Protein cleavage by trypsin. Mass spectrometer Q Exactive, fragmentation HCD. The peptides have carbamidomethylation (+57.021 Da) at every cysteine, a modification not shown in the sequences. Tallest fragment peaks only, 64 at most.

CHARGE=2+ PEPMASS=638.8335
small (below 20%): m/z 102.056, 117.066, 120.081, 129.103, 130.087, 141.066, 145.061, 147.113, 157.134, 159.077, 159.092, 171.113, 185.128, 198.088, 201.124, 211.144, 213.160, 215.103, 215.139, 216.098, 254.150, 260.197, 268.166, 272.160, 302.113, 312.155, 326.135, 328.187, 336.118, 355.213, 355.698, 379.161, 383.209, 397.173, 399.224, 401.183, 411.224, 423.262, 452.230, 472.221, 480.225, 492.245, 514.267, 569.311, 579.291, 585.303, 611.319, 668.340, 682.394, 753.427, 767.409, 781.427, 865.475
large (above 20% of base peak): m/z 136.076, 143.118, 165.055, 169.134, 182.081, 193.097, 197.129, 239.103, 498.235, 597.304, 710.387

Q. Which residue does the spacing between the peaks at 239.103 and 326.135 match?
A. Peak-to-peak difference 87.032; matches serine (S), residue mass 87.032.

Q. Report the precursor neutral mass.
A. 1275.652 Da, from (m/z − 1.00728) × 2.

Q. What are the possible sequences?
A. {"AVPVWDVLASGY": "99%"}

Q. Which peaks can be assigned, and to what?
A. y1 +Y (182.08), y2 +G (239.10), y3 +S (326.14), y4 +A (397.17), b2 +AV (171.11), b3 +P (268.17), b6 +VWD (668.34), b7 +V (767.41), y4-H2O (379.16), y5-H2O (492.25), a2 (143.12), int(SG-CO) (117.07), int(AS-H2O) (141.07), int(SG) (145.06), int(LA-CO) (157.13), int(AS) (159.08), int(VP-CO) (169.13), int(LA) (185.13), int(VP) (197.13), int(ASG-H2O) (198.09), int(VL) (213.16), int(DV) (215.10), int(ASG) (216.10), int(LAS-H2O) (254.15), int(LAS) (272.16), int(WD) (302.11), int(DVL) (328.19), int(PVW) (383.21), int(DVLA) (399.22), int(VWD) (401.18), int(PVWD) (498.24), int(WDVL) (514.27), int(PVWDV) (597.30), int(PVWDVL) (710.39), imm. Y (136.08), imm. W (159.09)

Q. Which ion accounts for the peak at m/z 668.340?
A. The identity of the m/z 668.340 peak is b6: the first 6 residues (AVPVWD), charge 1+.